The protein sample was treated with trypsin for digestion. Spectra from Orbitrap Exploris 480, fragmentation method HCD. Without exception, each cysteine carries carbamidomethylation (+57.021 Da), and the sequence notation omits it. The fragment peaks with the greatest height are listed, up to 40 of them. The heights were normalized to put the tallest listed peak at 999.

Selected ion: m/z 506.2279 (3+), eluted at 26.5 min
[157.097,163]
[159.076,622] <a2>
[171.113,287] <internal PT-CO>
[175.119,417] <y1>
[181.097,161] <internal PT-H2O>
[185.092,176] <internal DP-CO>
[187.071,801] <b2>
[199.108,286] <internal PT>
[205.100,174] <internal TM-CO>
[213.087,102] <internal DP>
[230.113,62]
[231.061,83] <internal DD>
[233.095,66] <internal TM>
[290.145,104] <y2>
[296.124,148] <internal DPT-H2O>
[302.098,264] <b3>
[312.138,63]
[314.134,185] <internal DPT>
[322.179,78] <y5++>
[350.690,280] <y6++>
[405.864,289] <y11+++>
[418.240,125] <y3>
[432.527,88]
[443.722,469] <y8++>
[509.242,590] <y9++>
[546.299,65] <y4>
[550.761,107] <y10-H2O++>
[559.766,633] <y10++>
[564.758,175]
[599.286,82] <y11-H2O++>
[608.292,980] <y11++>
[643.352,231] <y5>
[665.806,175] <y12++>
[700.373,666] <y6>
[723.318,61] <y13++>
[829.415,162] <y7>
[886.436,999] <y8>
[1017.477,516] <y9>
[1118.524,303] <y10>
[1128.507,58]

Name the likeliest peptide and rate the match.
ADDPTMGEGPQKDR - 0.99